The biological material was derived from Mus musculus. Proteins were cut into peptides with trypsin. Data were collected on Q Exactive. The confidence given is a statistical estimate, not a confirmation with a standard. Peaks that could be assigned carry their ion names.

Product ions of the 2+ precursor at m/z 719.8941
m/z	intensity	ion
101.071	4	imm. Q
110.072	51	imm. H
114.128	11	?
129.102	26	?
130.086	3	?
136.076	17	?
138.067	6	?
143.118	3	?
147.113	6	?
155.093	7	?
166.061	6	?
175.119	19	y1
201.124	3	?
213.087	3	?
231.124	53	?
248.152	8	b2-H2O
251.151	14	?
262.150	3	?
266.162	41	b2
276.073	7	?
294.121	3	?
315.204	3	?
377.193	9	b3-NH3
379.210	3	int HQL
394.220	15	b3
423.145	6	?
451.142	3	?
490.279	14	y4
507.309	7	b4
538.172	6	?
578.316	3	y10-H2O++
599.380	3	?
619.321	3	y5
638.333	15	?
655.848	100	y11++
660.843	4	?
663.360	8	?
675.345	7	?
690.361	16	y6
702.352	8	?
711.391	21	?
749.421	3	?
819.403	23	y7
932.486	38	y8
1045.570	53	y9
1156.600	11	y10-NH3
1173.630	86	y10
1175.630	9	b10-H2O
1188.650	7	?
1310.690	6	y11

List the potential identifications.
KHQLLEAEMLAR, confident

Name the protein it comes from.
Spectrin alpha chain, erythrocytic 1 (Spta1, P08032), residues 1646 to 1657.

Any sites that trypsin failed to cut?
1, after K1.